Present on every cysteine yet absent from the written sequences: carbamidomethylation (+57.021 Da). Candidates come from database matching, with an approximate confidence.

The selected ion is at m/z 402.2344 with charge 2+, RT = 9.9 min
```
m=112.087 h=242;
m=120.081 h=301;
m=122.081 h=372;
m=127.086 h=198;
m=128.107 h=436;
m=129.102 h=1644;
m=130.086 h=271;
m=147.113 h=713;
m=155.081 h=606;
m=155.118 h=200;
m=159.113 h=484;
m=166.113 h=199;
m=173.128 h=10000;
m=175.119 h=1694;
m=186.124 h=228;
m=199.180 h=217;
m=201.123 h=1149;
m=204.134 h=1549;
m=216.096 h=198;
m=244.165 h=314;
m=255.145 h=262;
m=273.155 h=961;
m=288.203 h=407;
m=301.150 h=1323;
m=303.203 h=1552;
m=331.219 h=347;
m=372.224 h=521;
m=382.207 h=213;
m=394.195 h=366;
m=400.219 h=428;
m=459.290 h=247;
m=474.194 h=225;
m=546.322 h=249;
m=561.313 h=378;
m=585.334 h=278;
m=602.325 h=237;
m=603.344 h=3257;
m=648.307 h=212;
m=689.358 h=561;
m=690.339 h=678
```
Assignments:
ion	m/z
y1	147.113
y2	204.134
y3	303.203
y5	459.290
y6	546.322
y7	603.344
b2	201.123
y1-H2O	129.102
y1-NH3	130.086
y2-H2O	186.124
y7-H2O	585.334
a2	173.128
internal VGSG	301.150
Proposed peptide: TVGSGVVGK (confident)
Mass error: -0.8 ppm | Explained intensity: 67% | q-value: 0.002 | Residues whose order the peaks leave open: T1-V2, G5-V6

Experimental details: Experimental condition: organism: human gut metagenome; material: feces (ex vivo cultured gut microbiota). The protease used was trypsin. Note that the data were acquired on Orbitrap Exploris 480 with HCD fragmentation.